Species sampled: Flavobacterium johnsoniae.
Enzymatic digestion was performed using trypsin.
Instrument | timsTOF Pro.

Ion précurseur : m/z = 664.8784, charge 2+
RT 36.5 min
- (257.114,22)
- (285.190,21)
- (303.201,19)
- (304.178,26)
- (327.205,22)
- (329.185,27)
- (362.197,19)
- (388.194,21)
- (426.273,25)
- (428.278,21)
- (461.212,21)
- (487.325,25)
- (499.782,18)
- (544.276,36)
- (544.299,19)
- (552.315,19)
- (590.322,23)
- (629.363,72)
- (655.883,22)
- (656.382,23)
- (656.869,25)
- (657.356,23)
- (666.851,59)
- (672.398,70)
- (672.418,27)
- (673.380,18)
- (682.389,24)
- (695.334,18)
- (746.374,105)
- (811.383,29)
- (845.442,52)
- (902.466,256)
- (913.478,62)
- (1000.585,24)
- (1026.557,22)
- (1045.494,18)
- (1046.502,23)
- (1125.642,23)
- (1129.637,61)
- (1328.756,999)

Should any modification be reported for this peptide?
No modification to report.

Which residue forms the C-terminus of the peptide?
K = lysine.

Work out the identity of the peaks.
| m/z | ion |
|---|---|
| 303.201 | y3 |
| 487.325 | y5 |
| 672.398 | y7 |
| 1000.585 | y10 |
| 1129.637 | y11 |
| 629.363 | y12²⁺ |
| 329.185 | b3 |
| 544.276 | b5 |
| 657.356 | b6 |
| 913.478 | b9 |
| 1026.557 | b10 |
| 1125.642 | b11 |
| 655.883 | precursor-H2O²⁺ |
| 1328.756 | precursor |
| 656.382 | precursor-H2O²⁺ iso1 |

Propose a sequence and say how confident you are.
#1 AKETNIANALVGK | firm, 99%

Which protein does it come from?
SusC/RagA family protein (BKM63_04520, A0A1J7CPN3), residues 149 to 161 (shared; other genes: 1).

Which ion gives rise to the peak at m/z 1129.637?
m/z 1129.637 is identified as y11, representing the last 11 residues (ETNIANALVGK), charge 1+.

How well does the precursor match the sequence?
The calculated m/z is 664.8803, so the error is -2.8 ppm.

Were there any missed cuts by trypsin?
1 missed, following K2.